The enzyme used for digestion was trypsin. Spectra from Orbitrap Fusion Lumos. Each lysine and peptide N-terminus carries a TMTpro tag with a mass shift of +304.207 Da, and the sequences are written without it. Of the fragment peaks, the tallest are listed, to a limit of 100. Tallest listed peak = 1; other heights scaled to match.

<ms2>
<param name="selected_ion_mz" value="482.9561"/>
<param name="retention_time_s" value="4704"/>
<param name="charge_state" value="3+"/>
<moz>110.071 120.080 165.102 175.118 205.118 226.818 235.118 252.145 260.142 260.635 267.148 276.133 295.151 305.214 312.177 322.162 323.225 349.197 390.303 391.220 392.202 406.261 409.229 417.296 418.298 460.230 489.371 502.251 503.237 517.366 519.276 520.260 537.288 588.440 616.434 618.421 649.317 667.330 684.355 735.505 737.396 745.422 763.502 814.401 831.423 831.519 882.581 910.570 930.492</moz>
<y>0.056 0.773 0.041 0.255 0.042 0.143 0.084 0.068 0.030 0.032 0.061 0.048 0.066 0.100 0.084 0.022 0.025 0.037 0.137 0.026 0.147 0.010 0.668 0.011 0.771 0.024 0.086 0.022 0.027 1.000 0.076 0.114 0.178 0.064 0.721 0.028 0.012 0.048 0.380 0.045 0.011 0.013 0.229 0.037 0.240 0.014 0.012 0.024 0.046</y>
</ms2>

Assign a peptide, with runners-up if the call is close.
1. LVVFFQPHR: very high

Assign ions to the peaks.
- 110.07: imm(H)
- 120.08: imm(F)
- 175.12: y1
- 205.12: y3 2+
- 235.12: int. PH
- 260.64: y4-NH3 2+
- 276.13: int. FQ
- 295.15: y2-NH3
- 305.21: whole tag
- 312.18: y2
- 390.30: a1
- 391.22: y3-H2O
- 392.20: y3-NH3
- 409.23: y3
- 418.30: b1
- 489.37: a2
- 517.37: b2
- 519.28: y4-H2O
- 520.26: y4-NH3
- 537.29: y4
- 588.44: a3
- 616.43: b3
- 667.33: y5-NH3
- 684.36: y5
- 735.51: a4
- 763.50: b4
- 814.40: y6-NH3
- 831.42: y6
- 882.58: a5
- 910.57: b5
- 930.49: y7

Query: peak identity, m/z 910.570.
m/z 910.570 is labelled b5, which refers to the first 5 residues (LVVFF), charge 1+.

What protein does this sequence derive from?
UDP-N-acetylmuramate--L-alanine ligase (murC, P61676), residues 352 to 360.